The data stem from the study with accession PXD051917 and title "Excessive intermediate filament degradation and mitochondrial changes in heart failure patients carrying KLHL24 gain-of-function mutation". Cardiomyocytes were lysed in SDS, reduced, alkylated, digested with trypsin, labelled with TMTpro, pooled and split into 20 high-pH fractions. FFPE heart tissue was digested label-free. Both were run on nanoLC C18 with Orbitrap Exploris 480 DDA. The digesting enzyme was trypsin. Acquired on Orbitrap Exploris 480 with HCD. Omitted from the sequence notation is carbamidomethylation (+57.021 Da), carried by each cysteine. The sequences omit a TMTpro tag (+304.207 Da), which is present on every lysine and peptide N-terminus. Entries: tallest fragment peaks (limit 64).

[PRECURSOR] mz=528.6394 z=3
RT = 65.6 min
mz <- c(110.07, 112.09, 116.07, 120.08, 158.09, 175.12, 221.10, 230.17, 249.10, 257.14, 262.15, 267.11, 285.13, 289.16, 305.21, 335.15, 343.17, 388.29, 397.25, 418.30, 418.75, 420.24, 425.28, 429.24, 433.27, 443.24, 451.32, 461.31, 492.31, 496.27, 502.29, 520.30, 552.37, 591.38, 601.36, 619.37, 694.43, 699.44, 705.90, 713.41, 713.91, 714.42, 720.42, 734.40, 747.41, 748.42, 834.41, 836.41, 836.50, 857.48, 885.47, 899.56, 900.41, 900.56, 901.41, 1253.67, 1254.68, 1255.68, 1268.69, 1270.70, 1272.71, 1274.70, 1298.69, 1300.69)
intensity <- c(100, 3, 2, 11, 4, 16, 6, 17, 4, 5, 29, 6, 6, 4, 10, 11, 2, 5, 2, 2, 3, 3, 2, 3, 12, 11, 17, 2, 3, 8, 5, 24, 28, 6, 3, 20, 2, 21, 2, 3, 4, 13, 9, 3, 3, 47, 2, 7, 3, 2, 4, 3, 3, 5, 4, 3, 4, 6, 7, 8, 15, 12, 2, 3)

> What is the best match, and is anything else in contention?
QSVEHFTK
Estimated confidence: 99%

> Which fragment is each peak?
mz,ion
110.07,Imm-H
120.08,Imm-F
249.10,int(EH-H2O)
257.14,int(HF-CO)
267.11,int(EH)
285.13,int(HF)
305.21,whole tag
418.75,y4++
433.27,b1
443.24,b5++
451.32,y1
492.31,a2
502.29,b2-H2O
520.30,b2
552.37,y2
591.38,a3
601.36,b3-H2O
619.37,b3
699.44,y3
720.42,a4
748.42,b4
836.50,y4
857.48,a5
885.47,b5

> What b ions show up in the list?
b1, b2, b3, b4 and b5.

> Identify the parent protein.
eIF5-mimic protein 2 (BZW1, Q7L1Q6), residues 224 to 231.